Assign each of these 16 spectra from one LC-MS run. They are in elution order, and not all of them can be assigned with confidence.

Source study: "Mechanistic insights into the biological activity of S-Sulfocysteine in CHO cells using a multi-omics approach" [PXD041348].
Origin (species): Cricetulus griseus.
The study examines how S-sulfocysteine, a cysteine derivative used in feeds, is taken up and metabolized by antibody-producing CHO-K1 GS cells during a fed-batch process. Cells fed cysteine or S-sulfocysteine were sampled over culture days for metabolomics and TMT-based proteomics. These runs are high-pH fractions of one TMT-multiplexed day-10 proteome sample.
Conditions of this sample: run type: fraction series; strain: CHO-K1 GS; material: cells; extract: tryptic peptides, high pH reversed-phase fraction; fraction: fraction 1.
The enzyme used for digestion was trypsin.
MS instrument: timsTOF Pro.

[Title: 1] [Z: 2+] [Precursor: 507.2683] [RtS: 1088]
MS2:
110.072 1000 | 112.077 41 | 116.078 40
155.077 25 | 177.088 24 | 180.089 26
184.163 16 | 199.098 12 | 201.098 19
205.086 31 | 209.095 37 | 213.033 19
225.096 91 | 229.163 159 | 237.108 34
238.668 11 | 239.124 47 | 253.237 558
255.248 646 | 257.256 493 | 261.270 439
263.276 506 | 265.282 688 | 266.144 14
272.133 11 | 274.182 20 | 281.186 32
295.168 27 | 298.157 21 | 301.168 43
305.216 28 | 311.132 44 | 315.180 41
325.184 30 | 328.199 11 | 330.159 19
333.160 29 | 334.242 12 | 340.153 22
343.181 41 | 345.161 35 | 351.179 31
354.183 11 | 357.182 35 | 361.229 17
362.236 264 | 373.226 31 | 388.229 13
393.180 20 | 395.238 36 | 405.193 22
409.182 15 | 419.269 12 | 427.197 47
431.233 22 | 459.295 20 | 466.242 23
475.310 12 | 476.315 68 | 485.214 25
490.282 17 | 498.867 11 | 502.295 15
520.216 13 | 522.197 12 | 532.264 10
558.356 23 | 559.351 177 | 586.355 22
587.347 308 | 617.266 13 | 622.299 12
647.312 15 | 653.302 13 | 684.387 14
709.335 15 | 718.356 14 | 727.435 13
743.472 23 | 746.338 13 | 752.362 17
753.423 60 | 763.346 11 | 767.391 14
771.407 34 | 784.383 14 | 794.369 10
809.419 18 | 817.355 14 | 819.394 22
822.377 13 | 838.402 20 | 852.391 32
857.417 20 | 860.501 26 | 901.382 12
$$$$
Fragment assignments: no ion series assigned
Proposed sequence: unassigned

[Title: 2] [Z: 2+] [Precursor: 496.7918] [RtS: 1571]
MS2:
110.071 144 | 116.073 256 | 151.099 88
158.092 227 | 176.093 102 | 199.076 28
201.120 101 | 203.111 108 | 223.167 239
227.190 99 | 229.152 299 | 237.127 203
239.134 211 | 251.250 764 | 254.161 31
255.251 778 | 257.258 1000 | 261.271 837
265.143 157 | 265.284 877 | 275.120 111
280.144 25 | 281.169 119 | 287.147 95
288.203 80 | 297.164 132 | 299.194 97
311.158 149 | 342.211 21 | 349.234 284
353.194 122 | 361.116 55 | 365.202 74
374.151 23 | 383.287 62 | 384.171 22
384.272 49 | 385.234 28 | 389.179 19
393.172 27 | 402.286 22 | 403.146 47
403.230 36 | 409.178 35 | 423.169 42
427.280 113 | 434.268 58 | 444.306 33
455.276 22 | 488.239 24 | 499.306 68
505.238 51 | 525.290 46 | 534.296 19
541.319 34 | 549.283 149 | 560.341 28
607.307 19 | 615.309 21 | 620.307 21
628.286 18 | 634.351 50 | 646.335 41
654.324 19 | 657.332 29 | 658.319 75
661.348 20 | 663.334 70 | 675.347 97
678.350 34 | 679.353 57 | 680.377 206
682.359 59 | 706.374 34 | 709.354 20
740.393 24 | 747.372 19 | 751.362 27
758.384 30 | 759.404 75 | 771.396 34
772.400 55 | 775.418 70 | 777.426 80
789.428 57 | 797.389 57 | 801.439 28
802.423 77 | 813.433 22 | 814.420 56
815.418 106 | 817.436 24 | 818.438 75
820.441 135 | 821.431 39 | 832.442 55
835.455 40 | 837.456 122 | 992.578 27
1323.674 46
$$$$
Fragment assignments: no ion series assigned
Proposed sequence: no peptide assigned

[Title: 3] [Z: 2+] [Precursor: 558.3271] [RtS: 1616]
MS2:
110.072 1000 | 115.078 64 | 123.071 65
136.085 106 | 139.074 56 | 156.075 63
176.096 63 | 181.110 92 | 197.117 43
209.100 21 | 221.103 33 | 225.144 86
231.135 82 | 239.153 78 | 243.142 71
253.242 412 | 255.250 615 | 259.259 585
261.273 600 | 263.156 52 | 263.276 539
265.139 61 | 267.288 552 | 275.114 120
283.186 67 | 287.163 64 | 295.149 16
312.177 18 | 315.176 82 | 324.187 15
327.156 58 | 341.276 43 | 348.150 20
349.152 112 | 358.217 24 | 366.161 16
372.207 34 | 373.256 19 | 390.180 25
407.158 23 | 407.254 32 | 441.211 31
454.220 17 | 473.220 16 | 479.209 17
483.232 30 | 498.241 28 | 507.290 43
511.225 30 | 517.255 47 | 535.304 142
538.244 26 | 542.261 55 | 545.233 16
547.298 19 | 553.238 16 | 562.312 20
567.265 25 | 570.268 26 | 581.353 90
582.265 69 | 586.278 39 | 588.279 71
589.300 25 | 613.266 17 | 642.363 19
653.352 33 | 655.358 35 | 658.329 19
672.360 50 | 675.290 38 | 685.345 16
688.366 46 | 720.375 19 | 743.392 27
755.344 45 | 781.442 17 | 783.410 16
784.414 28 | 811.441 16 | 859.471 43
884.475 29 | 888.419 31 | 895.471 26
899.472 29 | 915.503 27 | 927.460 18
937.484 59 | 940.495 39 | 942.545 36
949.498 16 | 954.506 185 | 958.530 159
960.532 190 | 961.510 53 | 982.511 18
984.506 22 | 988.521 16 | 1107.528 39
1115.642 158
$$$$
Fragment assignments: no ion series assigned
Proposed sequence: unidentified

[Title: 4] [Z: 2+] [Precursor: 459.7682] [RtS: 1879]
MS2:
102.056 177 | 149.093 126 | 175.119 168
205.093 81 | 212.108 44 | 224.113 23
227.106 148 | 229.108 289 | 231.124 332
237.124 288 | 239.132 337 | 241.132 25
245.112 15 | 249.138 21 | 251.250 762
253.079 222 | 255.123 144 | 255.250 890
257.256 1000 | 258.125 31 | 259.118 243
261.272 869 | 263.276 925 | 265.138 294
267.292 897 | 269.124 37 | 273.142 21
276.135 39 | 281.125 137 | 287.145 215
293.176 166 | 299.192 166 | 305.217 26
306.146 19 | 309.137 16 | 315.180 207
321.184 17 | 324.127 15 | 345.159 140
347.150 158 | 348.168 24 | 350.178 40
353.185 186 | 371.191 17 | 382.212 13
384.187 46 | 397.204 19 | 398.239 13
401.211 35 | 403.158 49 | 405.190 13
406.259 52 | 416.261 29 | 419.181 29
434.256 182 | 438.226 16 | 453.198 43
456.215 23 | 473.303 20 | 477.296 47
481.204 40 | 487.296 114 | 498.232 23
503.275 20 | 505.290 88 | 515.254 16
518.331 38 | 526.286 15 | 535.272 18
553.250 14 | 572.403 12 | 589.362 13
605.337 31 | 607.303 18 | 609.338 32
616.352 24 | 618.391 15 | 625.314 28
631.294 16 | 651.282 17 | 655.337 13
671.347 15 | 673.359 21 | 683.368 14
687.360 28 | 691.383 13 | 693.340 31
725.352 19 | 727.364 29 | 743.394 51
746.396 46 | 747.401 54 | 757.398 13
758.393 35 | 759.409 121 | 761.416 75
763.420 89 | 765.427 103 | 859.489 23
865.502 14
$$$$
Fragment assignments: no ion series assigned
Proposed sequence: not identified

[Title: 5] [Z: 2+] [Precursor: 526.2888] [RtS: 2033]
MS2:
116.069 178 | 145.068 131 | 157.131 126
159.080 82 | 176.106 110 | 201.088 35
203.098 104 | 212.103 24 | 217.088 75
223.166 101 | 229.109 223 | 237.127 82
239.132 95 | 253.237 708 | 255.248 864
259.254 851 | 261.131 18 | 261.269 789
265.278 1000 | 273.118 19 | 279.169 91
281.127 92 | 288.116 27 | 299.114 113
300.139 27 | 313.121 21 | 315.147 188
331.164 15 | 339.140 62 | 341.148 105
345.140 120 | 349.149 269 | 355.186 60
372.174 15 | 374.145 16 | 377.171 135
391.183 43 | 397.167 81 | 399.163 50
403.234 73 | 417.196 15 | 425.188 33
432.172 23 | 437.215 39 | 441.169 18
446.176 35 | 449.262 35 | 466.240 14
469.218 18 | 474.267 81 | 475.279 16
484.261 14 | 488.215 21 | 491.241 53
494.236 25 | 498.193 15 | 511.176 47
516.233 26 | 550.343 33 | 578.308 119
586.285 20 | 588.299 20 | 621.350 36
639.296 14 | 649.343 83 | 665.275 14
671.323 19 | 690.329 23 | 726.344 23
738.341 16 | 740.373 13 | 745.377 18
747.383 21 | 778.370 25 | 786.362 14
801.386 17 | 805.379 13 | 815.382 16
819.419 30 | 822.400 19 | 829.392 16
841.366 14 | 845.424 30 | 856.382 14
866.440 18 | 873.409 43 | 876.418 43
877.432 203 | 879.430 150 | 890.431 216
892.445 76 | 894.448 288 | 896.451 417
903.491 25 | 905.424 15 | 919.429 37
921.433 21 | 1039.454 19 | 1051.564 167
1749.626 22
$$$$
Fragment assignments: no ion series assigned
Proposed sequence: none found

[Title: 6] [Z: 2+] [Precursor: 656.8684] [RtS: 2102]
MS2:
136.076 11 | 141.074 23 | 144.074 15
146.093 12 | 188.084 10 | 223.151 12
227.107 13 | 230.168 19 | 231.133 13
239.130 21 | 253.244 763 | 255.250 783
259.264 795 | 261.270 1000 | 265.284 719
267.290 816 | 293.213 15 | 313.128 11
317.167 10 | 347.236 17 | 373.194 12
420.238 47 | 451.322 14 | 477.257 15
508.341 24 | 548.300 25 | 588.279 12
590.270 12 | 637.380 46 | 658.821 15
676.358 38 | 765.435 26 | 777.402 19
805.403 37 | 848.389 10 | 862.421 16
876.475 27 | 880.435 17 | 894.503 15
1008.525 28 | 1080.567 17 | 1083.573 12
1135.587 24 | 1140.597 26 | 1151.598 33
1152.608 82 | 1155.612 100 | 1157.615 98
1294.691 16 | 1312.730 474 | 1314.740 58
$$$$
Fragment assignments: y1 (451.322), y2 (508.341), y3 (637.380), y5 (765.435), b2 (477.257), b3 (548.300), b5 (676.358), b6 (805.403), b7 (862.421), a6 (777.402), precursor (1312.730)
Proposed sequence: (+304.21)-GDAGAEGK(+304.21) (possible, 60%); (+304.21)-GADQEGK(+304.21) (unlikely, 5%)
The fragments do not clearly separate these candidates.

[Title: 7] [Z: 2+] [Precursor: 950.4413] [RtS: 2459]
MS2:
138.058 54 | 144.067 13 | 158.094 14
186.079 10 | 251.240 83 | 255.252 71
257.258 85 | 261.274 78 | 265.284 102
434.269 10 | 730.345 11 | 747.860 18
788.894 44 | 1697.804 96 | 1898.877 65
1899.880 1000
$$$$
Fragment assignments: no ion series assigned
Proposed sequence: unknown

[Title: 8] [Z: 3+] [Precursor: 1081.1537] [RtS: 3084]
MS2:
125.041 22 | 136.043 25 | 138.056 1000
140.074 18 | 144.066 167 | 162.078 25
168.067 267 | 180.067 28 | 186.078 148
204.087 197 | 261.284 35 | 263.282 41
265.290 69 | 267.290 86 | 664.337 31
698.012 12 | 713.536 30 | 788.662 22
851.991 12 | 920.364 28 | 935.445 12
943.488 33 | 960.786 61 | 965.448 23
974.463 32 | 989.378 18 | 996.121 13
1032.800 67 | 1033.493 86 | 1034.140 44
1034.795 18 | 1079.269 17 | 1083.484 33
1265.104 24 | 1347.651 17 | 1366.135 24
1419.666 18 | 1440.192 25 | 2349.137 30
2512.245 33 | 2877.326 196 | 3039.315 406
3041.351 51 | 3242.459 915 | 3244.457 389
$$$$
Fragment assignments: no ion series assigned
Proposed sequence: unknown

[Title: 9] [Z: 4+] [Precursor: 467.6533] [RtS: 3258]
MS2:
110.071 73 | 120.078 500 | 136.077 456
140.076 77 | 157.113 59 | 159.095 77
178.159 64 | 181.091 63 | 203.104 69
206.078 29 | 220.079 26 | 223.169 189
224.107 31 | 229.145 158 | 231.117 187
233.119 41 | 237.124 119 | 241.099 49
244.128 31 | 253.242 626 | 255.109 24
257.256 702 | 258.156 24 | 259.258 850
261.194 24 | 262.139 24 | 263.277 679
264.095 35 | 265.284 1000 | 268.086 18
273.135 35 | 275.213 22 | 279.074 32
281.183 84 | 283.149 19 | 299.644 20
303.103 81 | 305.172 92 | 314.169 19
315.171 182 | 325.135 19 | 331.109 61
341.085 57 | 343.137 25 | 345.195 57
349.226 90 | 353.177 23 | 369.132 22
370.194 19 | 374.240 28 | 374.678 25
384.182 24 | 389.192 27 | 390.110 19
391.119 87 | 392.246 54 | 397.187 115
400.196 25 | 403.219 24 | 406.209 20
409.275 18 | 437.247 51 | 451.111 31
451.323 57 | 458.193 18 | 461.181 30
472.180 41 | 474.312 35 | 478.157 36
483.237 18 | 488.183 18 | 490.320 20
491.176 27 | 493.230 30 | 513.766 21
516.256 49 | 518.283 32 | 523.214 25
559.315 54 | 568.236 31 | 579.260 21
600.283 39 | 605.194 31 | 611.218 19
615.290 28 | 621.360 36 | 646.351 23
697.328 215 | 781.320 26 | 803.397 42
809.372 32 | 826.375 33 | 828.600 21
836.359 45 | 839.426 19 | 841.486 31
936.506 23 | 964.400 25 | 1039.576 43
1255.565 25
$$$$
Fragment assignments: no ion series assigned
Proposed sequence: unidentified

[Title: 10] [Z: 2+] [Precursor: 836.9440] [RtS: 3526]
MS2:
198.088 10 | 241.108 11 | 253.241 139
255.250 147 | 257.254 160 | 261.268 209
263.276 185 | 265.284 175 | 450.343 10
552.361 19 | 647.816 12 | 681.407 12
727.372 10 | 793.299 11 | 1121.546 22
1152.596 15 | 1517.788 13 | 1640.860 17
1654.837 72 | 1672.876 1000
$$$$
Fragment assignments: y2 (552.361), y3 (681.407), y7 (1152.596), b7 (1121.546)
Proposed sequence: (+304.21)-SEQVEDETK(+304.21) (possible, 60%)

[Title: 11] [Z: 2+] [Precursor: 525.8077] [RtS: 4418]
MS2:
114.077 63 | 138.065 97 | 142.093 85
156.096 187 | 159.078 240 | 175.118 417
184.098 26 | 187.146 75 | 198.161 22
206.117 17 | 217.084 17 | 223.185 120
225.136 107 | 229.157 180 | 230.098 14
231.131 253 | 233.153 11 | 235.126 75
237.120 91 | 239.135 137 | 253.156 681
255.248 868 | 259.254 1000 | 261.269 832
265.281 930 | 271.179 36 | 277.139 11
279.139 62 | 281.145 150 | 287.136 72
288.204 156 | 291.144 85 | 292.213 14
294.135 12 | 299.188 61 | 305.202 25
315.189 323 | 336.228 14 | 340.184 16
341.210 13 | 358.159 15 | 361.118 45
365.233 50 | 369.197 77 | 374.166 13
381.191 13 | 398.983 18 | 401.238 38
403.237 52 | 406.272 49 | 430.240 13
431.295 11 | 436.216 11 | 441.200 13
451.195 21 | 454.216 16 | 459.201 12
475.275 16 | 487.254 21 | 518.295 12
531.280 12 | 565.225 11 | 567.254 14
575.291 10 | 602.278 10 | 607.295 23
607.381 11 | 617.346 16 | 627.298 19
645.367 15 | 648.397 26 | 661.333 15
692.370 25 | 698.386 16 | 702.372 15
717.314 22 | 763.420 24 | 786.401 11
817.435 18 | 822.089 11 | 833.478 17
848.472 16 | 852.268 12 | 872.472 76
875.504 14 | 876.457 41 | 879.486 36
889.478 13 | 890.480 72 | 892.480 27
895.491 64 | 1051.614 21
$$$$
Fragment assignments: no ion series assigned
Proposed sequence: none found

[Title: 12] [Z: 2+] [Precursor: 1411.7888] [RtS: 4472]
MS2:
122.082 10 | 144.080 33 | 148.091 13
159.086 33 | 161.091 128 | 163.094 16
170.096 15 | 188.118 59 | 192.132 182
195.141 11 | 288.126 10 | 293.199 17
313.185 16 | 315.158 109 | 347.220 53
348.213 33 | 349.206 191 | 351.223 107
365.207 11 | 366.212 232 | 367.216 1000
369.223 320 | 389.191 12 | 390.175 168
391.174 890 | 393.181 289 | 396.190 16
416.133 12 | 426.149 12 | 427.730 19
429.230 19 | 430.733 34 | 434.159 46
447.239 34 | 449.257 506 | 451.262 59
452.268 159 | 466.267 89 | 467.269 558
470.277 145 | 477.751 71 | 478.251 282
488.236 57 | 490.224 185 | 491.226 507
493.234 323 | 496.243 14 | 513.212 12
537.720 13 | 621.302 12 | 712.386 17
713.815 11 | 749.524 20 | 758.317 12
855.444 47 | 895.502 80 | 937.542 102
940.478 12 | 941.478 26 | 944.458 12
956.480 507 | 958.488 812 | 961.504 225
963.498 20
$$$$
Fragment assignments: no ion series assigned
Proposed sequence: no reliable match

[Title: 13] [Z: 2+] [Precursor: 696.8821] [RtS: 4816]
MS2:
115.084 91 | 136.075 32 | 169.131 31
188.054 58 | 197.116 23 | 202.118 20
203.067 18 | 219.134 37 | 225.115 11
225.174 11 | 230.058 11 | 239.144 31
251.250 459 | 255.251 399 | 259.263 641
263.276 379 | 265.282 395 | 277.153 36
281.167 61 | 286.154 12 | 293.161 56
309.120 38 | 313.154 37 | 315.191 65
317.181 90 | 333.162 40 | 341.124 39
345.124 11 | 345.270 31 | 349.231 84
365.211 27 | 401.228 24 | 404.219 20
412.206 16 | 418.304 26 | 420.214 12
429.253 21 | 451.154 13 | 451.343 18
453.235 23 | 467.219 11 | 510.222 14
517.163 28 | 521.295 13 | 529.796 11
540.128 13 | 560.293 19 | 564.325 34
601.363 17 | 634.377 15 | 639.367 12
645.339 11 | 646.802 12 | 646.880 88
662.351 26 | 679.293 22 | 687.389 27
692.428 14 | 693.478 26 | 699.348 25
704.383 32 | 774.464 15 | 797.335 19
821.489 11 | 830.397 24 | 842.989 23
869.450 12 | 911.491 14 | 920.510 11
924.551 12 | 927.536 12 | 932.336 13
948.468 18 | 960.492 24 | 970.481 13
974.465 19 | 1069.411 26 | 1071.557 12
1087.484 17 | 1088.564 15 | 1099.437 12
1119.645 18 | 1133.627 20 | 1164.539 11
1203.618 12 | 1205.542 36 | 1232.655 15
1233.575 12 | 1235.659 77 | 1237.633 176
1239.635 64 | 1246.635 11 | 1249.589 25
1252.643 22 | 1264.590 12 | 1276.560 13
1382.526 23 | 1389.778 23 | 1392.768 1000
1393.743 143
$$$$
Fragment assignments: no ion series assigned
Proposed sequence: unidentified

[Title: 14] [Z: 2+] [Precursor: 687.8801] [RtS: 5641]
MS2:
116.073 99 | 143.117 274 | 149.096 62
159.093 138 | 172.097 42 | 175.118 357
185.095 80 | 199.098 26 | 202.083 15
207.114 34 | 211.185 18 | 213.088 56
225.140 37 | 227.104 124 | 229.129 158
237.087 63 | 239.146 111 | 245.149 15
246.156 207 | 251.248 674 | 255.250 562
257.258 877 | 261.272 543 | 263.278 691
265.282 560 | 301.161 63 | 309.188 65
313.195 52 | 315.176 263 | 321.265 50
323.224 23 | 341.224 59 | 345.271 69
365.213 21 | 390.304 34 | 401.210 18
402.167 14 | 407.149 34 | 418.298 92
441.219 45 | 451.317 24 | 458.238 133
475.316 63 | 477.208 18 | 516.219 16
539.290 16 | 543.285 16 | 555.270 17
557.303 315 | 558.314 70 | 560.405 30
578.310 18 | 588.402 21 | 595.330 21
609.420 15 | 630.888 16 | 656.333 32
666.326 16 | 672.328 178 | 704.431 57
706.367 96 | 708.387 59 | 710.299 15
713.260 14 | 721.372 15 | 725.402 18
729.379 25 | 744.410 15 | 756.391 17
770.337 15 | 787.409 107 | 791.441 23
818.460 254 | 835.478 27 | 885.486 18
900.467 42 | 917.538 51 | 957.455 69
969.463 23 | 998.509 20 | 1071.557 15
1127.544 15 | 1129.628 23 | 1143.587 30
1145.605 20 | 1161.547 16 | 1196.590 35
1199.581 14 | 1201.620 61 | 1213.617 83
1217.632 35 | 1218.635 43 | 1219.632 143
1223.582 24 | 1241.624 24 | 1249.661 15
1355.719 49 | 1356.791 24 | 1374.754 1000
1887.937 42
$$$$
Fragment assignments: no ion series assigned
Proposed sequence: not identified

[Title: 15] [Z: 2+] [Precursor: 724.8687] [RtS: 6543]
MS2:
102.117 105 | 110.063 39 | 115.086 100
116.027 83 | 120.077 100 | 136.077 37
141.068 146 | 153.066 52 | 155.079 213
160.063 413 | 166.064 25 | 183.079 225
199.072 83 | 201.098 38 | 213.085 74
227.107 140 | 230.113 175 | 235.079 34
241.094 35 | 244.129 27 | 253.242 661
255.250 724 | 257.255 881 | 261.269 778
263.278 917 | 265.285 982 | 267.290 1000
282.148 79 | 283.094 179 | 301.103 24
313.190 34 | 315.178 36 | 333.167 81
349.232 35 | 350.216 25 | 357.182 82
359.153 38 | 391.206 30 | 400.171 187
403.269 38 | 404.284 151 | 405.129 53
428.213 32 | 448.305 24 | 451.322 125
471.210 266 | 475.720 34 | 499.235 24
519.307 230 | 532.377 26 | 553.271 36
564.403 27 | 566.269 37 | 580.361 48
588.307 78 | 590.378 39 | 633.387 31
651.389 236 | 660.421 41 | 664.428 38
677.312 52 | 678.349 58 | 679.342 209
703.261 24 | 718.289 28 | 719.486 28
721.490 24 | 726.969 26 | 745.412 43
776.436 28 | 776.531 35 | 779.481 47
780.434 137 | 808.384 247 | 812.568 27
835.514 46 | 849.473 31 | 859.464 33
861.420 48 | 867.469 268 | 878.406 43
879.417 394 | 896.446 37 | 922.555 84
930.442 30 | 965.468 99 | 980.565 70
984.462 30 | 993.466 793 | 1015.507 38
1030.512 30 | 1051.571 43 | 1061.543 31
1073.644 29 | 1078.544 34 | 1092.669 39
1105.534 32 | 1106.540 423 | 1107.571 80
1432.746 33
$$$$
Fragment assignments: no ion series assigned
Proposed sequence: none found

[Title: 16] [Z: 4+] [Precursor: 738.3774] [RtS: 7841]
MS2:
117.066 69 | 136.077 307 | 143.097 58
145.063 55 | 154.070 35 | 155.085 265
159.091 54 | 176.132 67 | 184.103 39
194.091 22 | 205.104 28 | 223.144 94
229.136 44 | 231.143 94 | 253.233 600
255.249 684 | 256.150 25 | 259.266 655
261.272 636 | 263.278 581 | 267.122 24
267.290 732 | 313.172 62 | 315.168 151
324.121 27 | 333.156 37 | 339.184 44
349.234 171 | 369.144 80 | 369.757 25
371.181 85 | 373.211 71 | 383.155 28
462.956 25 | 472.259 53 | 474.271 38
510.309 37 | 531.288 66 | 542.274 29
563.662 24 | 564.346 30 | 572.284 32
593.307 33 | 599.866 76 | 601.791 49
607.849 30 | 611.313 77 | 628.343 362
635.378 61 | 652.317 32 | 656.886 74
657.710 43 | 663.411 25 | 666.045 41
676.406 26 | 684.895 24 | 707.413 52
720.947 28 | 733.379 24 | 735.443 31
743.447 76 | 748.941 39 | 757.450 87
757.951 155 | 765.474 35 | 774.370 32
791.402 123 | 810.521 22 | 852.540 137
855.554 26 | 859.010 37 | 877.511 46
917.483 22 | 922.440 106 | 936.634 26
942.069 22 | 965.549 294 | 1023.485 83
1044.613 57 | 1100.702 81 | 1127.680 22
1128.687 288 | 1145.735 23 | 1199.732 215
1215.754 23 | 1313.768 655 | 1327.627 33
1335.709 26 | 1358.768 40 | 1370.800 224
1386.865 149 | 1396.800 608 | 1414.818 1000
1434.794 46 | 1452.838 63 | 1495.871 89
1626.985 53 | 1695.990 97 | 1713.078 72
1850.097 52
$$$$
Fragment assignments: no ion series assigned
Proposed sequence: unassigned